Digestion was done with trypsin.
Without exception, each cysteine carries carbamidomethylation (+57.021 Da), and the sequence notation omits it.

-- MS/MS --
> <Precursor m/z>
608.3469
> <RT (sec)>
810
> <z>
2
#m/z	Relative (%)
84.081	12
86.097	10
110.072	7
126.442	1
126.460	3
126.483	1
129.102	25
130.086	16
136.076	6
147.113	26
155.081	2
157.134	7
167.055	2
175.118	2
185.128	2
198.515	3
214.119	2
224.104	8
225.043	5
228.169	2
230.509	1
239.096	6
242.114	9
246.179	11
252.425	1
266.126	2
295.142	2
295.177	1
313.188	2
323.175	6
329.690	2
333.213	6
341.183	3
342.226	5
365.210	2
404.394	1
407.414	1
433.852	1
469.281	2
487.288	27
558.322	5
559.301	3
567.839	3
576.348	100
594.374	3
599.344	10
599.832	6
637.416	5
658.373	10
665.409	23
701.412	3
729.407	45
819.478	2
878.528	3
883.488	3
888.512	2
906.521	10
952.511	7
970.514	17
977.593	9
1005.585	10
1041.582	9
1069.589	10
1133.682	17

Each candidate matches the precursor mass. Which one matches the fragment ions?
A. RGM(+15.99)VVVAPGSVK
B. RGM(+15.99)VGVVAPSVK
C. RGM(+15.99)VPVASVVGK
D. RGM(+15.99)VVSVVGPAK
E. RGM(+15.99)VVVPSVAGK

A, that is, RGM(+15.99)VVVAPGSVK. Matched b and y ions: 13 for A, 6 for B, 2 for C, 3 for D and 6 for E.

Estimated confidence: 0.99
Ions assigned: 147.11 y1 | 246.18 y2 | 333.21 y3 | 487.29 y5 | 558.32 y6 | 559.30 b5 | 658.37 b6 | 329.69 b6^2 | 729.41 b7 | 365.21 b7^2 | 883.49 b9 | 970.51 b10 | 1069.59 b11 | 129.10 y1-18 | 130.09 y1-17 | 228.17 y2-18 | 469.28 y5-18 | 1041.58 y11-18 | 594.37 b6-64 | 665.41 b7-64 | 906.52 b10-64 | 952.51 b10-18 | 1005.59 b11-64 | 701.41 a7 | 576.35 p-64^2 | 599.34 p-18^2 | 599.83 p-17^2 | 224.10 internal-PGS-18 | 242.11 internal-PGS | 341.18 internal-PGSV | 84.08 immonium K-17